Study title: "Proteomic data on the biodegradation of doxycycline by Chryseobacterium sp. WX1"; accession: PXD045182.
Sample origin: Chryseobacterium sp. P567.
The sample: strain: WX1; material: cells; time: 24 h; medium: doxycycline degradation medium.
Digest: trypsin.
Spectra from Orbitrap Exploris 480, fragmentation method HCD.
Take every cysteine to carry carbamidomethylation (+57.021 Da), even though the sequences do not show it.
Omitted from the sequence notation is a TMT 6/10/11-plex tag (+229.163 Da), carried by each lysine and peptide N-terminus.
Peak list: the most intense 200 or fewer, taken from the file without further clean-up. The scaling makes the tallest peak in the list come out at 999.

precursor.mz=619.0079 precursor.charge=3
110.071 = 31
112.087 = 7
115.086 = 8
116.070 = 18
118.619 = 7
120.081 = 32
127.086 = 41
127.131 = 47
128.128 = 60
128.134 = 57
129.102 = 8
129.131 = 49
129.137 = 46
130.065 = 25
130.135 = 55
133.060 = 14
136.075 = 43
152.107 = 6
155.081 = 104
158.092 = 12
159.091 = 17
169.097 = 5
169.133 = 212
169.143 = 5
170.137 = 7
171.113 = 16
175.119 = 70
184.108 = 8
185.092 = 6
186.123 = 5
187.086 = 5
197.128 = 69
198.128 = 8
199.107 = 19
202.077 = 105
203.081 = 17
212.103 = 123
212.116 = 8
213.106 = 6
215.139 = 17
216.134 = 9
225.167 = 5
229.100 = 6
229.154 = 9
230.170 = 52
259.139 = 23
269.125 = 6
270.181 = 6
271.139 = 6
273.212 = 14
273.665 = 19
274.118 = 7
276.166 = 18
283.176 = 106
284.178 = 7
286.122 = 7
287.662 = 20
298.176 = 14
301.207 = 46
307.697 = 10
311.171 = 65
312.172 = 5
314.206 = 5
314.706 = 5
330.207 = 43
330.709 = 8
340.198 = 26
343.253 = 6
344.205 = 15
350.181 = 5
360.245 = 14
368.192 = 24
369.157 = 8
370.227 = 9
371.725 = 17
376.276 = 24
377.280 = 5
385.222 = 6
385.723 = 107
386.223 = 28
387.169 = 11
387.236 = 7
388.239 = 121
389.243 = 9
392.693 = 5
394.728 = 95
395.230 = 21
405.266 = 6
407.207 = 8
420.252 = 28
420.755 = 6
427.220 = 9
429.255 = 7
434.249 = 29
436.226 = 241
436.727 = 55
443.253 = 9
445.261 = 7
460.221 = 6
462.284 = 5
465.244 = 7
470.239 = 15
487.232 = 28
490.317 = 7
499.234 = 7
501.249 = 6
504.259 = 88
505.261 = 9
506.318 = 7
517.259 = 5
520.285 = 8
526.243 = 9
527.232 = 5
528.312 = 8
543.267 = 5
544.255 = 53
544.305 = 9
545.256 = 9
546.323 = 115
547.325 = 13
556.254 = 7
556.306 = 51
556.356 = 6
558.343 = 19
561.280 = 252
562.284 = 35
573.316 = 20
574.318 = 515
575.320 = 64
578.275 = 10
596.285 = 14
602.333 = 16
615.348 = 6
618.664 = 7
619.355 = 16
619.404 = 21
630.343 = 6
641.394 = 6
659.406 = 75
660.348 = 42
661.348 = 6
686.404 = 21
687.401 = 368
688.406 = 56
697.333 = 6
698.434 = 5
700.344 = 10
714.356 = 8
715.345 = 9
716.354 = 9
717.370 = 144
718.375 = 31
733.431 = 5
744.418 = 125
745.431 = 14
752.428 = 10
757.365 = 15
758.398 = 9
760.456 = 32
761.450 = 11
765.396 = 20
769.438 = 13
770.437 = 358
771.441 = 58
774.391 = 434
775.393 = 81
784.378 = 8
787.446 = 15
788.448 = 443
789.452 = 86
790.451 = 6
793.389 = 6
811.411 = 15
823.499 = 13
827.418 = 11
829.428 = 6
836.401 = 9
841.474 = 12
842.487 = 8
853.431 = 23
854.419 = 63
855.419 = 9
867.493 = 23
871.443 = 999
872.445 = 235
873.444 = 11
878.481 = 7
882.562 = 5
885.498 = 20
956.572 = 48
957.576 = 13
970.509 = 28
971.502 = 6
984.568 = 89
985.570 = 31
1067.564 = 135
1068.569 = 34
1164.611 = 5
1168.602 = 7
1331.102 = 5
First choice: ASWITPVPGGVGPMTR - confident
Modifications: only the fixed ones; Calculated monoisotopic mass: 1854.0025 Da; Observed mass: 1854.002 Da; Order taken from the database: none
Marked peaks: 175.119 = y1, 276.166 = y2, 407.207 = y3, 504.259 = y4, 561.280 = y5, 660.348 = y6, 717.370 = y7, 774.391 = y8, 871.443 = y9, 436.226 = y9(2+), 970.509 = y10, 1067.564 = y11, 1168.602 = y12, 301.207 = b1, 388.239 = b2, 574.318 = b3, 687.401 = b4, 788.448 = b5, 885.498 = b6, 984.568 = b7, 158.092 = y1-NH3, 259.139 = y2-NH3, 487.232 = y4-NH3, 543.267 = y5-H2O, 544.255 = y5-NH3, 700.344 = y7-NH3, 350.181 = y7-H2O(2+), 757.365 = y8-NH3, 853.431 = y9-H2O, 854.419 = y9-NH3, 427.220 = y9-H2O(2+), 370.227 = b2-H2O, 556.306 = b3-H2O, 770.437 = b5-H2O, 867.493 = b6-H2O, 273.212 = a1, 360.245 = a2, 546.323 = a3, 659.406 = a4, 760.456 = a5, 956.572 = a7, 127.086 = internal PG-CO, 155.081 = internal PG, 169.133 = internal PV-CO, 171.113 = internal TP-CO, 197.128 = internal PV, 199.107 = internal TP, 212.103 = internal PGG, 215.139 = internal IT, 229.100 = internal PM, 271.139 = internal GGVG, 274.118 = internal SW, 286.122 = internal GPM, 298.176 = internal TPV, 311.171 = internal VPGG, 368.192 = internal PGGVG, 387.169 = internal GPMT, 395.230 = internal TPVP, 465.244 = internal PGGVGP, 112.087 = imm. R-NH3, 159.091 = imm. W, 230.170 = tag ion, 127.131 = reporter, 128.128 = reporter, 128.134 = reporter, 129.131 = reporter, 129.137 = reporter, 130.135 = reporter, 170.137 = internal PV-CO 13C, 213.106 = internal PGG 13C, 312.172 = internal VPGG 13C, 389.243 = b2 13C, 436.727 = y9(2+) 13C, 505.261 = y4 13C, 545.256 = y5-NH3 13C, 547.325 = a3 13C, 562.284 = y5 13C, 575.320 = b3 13C, 661.348 = y6 13C, 688.406 = b4 13C, 718.375 = y7 13C, 771.441 = b5-H2O 13C, 775.393 = y8 13C, 789.452 = b5 13C, 790.451 = b5 13C2, 855.419 = y9-NH3 13C, 872.445 = y9 13C, 873.444 = y9 13C2, 957.576 = a7 13C, 985.570 = b7 13C, 1068.569 = y11 13C